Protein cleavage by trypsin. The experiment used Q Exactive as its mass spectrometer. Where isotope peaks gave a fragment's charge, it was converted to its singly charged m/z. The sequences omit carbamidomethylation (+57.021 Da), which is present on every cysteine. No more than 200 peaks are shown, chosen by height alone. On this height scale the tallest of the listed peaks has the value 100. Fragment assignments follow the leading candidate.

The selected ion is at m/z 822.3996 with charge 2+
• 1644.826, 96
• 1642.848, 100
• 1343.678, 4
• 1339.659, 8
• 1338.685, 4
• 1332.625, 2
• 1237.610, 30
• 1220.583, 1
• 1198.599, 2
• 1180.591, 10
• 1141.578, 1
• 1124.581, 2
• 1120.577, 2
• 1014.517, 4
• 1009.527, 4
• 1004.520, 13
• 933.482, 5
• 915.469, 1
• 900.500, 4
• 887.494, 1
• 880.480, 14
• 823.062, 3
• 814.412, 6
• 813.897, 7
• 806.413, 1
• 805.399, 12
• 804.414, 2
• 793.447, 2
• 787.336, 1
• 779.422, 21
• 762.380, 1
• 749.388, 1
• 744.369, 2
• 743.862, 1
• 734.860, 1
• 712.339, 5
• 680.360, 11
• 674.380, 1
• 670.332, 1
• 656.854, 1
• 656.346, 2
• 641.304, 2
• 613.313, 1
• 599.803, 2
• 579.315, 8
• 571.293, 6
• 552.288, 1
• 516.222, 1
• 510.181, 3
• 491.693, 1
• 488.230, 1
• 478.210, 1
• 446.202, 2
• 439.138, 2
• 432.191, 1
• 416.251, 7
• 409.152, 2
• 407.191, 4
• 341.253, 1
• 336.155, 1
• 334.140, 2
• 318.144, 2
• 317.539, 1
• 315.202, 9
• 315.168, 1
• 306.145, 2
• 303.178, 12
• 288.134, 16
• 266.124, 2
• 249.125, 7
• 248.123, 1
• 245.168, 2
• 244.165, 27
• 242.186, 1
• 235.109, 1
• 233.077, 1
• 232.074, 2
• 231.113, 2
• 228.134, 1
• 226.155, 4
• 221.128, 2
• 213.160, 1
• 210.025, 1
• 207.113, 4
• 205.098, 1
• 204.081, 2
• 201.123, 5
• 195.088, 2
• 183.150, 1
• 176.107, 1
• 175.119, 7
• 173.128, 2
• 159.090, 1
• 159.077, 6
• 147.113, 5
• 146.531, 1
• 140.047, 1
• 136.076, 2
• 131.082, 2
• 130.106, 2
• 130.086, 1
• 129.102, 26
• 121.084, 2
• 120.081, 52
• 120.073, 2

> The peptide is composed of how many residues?
Residue count: 16.

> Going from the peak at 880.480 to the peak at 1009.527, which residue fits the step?
Taking the difference yields 129.047, in agreement with glutamate (E), residue mass 129.043.

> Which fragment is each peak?
- 120.08: immonium F
- 1237.61: y12+
- 244.17: y2+
- 129.10: y1-H2O+
- 288.13: b3-H2O+
- 880.48: y8+
- 680.36: y6+
- 1180.59: y11+
- 315.20: y3+
- 579.32: y5+
- 416.25: y4+
- 813.90: precursor-NH3++
- 159.08: b2+
- 147.11: y1+
- 226.16: y2-H2O+
- 1009.53: y9+
- 407.19: b4+
- 121.08: immonium F isotope
- 793.45: y7+
- 446.20: b5-H2O+
- 136.08: immonium Y
- 245.17: y2+ isotope
- 306.15: b3+
- 318.14: int(SFT-H2O)
- 131.08: a2+
- 130.11: y1-H2O+ isotope
- 1220.58: y12-NH3+
- 336.16: int(SFT)
- 734.86: y14-NH3++
- 130.09: y1-NH3+

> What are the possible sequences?
ASFTGGNESLTYTAPK
Confidence: near certain
Alternative assignments: -